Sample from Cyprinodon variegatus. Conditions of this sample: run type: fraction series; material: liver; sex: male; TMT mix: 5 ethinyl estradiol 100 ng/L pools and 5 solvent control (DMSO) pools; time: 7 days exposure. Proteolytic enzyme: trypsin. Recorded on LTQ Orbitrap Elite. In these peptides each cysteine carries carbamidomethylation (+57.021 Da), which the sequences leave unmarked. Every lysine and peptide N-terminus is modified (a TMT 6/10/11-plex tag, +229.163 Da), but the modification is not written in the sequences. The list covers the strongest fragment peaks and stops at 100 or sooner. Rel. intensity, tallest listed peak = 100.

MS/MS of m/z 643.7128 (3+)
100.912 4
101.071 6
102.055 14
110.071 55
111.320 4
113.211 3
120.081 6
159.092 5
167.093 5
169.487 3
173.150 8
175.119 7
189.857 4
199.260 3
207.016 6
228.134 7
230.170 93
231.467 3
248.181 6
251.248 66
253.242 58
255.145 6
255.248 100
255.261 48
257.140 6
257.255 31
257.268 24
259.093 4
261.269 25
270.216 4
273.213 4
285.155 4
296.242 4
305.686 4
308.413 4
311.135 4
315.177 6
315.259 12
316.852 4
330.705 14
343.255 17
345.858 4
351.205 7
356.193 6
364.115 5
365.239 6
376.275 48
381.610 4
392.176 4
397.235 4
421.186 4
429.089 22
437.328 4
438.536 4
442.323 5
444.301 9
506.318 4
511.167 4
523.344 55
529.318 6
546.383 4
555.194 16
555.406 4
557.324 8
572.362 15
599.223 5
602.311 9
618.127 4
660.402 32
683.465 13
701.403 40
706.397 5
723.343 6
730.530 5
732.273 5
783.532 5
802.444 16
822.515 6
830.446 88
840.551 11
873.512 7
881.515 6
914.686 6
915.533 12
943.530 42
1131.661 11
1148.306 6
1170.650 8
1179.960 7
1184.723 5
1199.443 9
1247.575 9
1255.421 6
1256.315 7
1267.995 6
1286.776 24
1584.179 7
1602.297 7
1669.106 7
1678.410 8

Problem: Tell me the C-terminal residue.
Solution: Lysine (K)

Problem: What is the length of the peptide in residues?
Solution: Number of residues: 12.

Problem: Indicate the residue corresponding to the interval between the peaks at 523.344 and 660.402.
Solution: Measured gap 137.058 versus residue mass 137.059: a match to histidine (H).

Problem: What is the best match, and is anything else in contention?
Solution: LTQEELINVHFK
Confidence: almost certain, 99%
Alternative assignments: none close

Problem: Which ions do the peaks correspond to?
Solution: 101.071 Imm-Q, 102.055 Imm-E, 110.071 Imm-H, 120.081 Imm-F, 230.170 cleaved tag, 315.259 a1, 330.705 y3++, 343.255 b1, 376.275 y1, 444.301 b2, 506.318 y2-NH3, 523.344 y2, 572.362 b3, 660.402 y3, 701.403 b4, 830.446 b5, 873.512 y5, 915.533 a6, 943.530 b6, 1170.650 b8

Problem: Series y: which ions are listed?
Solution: y1, y2, y3 and y5.

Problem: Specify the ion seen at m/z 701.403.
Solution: The peak at m/z 701.403 is the ion b4, which here means the first 4 residues (LTQE), charge 1+.